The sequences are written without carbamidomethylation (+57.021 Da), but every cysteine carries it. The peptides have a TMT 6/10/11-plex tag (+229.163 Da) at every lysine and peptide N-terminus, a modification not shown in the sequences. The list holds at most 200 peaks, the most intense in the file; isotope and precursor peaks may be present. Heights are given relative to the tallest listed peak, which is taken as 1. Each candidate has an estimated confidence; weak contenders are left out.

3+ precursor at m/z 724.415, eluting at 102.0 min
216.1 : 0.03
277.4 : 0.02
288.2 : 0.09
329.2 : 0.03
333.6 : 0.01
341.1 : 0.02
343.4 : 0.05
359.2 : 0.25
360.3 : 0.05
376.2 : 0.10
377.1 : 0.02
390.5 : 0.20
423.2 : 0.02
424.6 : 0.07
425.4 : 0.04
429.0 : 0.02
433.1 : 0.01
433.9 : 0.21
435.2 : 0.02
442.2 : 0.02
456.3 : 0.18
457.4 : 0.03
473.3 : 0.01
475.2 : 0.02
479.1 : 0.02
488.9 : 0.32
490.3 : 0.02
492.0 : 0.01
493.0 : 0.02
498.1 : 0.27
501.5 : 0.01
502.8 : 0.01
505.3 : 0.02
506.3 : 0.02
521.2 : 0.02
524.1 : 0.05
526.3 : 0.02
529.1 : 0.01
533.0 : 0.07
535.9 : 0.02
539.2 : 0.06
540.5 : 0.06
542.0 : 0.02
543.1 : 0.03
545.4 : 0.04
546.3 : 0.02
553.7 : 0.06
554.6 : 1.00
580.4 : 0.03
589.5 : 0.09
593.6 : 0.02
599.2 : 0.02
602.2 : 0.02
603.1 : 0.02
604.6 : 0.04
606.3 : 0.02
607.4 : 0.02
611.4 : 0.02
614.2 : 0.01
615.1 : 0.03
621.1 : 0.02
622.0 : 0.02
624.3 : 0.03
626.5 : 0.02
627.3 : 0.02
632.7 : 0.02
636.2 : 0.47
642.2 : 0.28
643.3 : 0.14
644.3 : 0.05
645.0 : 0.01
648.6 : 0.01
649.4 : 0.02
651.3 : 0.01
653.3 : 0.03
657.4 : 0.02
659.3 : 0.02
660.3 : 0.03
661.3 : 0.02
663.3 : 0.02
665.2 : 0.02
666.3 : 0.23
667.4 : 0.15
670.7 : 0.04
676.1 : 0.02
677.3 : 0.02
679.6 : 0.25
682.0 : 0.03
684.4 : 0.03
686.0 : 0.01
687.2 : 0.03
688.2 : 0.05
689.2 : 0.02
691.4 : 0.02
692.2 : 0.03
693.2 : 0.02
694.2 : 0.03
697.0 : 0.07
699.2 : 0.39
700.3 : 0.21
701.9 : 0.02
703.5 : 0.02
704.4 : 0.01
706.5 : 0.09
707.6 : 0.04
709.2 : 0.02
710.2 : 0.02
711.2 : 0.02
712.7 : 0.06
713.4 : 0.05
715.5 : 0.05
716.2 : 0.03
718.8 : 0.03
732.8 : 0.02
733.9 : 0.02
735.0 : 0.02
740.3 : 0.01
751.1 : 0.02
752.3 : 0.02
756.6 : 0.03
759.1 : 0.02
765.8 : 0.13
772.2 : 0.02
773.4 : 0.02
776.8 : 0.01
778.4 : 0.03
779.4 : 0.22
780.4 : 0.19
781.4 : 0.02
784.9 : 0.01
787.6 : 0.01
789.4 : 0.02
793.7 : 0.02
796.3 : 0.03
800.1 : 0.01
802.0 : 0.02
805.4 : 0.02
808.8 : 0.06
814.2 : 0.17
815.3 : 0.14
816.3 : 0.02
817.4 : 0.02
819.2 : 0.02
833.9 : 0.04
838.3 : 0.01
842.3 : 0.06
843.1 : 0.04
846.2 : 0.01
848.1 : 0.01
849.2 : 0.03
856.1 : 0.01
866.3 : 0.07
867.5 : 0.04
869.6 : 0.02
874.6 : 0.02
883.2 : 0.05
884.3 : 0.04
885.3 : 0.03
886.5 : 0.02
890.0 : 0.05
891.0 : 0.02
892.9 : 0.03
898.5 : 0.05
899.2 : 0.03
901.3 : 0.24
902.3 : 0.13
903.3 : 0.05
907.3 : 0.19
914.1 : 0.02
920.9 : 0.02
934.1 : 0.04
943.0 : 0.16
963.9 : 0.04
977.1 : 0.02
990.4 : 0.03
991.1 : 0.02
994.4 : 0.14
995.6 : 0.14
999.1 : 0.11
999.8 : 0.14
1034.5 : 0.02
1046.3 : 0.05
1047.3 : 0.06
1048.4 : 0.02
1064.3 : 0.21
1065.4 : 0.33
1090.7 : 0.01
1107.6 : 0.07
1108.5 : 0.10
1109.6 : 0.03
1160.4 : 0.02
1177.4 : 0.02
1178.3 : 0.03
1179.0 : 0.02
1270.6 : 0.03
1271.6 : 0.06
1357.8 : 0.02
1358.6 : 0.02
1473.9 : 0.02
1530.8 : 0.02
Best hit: LLPILSQIYSDGPGEALR [99%]
Theoretical neutral mass: 2170.2201 Da
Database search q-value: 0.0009
Protein match: ATP-dependent RNA helicase DDX3X (DDX3X, O00571)
Protein positions: 235-252
Taxon: Homo sapiens
Specificity: one end was not made by the enzyme
Peak labels: y2 = 288.2, y3 = 359.2, y3 isotope = 360.3, b2 = 456.3, b2 isotope = 457.4, b8^2+ = 554.6, y11^2+ = 589.5, b9^2+ = 636.2, y6 = 642.2, y6 isotope = 643.3, y12^2+ = 653.3, b4 = 666.3, b10^2+ = 679.6, y7 = 699.2, y7 isotope = 700.3, b12^2+ = 765.8, b5 = 779.4, y8 = 814.2, b14^2+ = 842.3, y9 = 901.3, y9 isotope = 902.3, b15^2+ = 907.3, b16^2+ = 943.0, b7 = 994.4, b17^2+ = 999.1, y10 = 1064.3, b8 = 1107.6, b9 = 1270.6

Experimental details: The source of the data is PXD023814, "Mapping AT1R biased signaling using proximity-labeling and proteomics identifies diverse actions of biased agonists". This sample is of Homo sapiens origin. Doxycycline-induced AT1R-APEX cells, biotin-phenol/H2O2 labeling, TCA precipitation, streptavidin enrichment, LysC/trypsin on-bead digestion, SL-TMT labeling and pooling, Sep-Pak C18; Orbitrap Fusion / Fusion Lumos LC-MS/MS. Experimental condition: material: cells (streptavidin-enriched proximity-labeled proteins); genotype: doxycycline-inducible AT1R-APEX overexpression; extract: biotin-streptavidin enrichment; method: TMT multiplexed labeling, Orbitrap. The peptides come from proteins digested with trypsin. How were the ions fragmented? By CID. Fragments were measured at unit resolution, so match them within 0.5 m/z.